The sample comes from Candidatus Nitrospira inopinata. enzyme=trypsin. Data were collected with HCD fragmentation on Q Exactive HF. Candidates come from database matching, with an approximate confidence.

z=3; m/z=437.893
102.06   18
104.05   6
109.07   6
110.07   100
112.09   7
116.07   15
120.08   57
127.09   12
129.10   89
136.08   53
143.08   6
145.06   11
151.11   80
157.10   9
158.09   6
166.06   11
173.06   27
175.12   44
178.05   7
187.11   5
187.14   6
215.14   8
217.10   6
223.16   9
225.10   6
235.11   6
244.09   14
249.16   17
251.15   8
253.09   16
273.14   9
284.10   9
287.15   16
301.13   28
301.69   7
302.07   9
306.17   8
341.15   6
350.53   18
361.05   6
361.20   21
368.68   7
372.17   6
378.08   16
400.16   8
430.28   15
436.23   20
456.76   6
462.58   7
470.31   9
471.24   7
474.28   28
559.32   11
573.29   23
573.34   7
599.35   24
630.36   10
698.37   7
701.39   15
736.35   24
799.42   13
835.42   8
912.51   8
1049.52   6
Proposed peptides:
* FDHLTSHLWR, almost certain, 99%
Modified residues: none; Formula: C61H86N18O15; Calculated monoisotopic mass: 1310.6520 Da; Intensity explained: 32%; Cleavages seen: 8 of 9; From protein: Putative Glycogen debranching enzyme (NITINOP_2710, A0A0S4L0X7); Species: Candidatus Nitrospira; Precursor neutral mass: 1310.657 Da; Residues the ladder does not order: F1-D2
Marked peaks:
m/z 110.07: imm(H)
m/z 120.08: imm(F)
m/z 175.12: y1
m/z 474.28: y3
m/z 361.20: y2
m/z 350.53: y8(3+)
m/z 799.42: y6
m/z 306.17: y4(2+)
m/z 400.16: b3
m/z 912.51: y7
m/z 698.37: y5
m/z 112.09: imm(R-NH3)
m/z 372.17: a3
m/z 158.09: y1-NH3
m/z 456.76: y7(2+)
m/z 235.11: a2